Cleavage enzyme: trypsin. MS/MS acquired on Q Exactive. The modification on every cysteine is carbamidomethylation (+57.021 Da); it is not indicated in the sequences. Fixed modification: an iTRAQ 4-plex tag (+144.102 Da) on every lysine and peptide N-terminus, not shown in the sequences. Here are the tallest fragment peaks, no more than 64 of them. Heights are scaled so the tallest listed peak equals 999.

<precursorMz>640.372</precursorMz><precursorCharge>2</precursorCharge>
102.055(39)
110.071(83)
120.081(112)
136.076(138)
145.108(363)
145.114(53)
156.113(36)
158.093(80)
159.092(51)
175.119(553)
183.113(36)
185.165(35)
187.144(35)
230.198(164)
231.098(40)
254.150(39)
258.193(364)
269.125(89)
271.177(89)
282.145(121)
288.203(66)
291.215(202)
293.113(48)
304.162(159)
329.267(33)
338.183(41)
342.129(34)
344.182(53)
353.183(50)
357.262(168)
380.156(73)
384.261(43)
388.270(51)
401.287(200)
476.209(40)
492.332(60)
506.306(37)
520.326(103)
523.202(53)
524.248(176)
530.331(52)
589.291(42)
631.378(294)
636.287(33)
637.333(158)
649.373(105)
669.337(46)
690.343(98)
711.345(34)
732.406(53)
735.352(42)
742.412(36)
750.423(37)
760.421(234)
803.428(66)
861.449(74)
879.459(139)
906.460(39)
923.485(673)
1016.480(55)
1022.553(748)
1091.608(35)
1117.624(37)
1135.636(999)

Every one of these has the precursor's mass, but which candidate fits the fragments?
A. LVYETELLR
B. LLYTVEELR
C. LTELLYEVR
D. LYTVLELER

Choice A, LVYETELLR.

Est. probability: 0.99
Explained peaks:
mz,ion
1022.553,y(8)
923.485,y(7)
175.119,y(1)
258.193,b(1)
145.108,tag ion
631.378,y(5)
760.421,y(6)
401.287,y(3)
357.262,b(2)
230.198,a(1)
879.459,b(6)
136.076,immonium Y
649.373,b(4)
520.326,b(3)
271.177,y(2)-17
158.093,y(1)-17
861.449,b(6)-18
288.203,y(2)
492.332,a(3)
344.182,int TEL
523.202,int YETE
732.406,b(5)-18
530.331,y(4)
293.113,int YE
384.261,y(3)-17
231.098,int ET
102.055,immonium E
906.460,y(7)-17
750.423,b(5)
742.412,y(6)-18
329.267,a(2)